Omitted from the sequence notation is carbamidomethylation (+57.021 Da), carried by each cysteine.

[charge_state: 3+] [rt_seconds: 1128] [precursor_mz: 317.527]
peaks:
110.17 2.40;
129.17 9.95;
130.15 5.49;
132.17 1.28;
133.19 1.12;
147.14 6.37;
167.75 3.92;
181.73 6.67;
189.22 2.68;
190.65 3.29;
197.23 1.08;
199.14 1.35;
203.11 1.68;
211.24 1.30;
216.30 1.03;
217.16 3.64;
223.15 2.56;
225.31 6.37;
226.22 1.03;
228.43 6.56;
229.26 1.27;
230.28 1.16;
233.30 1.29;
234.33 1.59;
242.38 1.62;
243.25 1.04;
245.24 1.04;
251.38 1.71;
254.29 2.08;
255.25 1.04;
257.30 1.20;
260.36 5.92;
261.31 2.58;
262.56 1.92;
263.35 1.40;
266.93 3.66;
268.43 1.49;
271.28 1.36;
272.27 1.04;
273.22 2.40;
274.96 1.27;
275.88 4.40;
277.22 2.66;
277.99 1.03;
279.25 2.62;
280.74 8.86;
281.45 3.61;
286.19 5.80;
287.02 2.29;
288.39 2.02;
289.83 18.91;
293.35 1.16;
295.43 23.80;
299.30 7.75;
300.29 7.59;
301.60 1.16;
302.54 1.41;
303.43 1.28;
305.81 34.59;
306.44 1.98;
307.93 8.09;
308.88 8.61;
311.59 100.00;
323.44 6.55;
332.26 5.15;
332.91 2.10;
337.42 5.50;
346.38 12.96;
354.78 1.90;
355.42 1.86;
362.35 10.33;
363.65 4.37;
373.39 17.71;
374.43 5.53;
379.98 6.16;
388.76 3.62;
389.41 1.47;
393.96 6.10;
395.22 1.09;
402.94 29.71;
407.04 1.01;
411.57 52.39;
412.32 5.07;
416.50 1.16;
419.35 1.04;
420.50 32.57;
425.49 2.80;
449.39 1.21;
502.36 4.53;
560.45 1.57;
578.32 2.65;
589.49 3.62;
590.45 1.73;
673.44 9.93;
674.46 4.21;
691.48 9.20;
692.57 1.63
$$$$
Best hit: QFILSSKK
Reliability: 80%
Other possibilities: anything else (confidence 20%)
Observed mass: 949.559 Da
Peak assignments: 129.17 y1-H2O | 147.14 y1 | 225.31 y4²⁺ | 295.43 b5²⁺ | 311.59 parent-H2O³⁺ | 362.35 y3 | 402.94 b7²⁺ or y7-H2O²⁺ | 411.57 y7²⁺ | 502.36 b4

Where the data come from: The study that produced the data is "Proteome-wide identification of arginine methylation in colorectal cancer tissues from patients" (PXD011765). In terms of species, the sample is from Homo sapiens. The study maps monomethyl-arginine and asymmetric dimethyl-arginine sites at proteome level in colorectal cancer tissue. Tissue extracts from 10 patients with stage II and III disease were pooled, digested, and methylarginine peptides were enriched with either an MMA or an ADMA motif antibody kit. Each enrichment was analysed by replicate injections. Sample details: material: colon tumour tissue, pooled from 10 patients; clinical group: colorectal cancer stage II and III. The protease here was trypsin. Which instrument and fragmentation? LTQ Orbitrap Velos and CID. Fragment masses are of low resolution, good to about 0.5 m/z.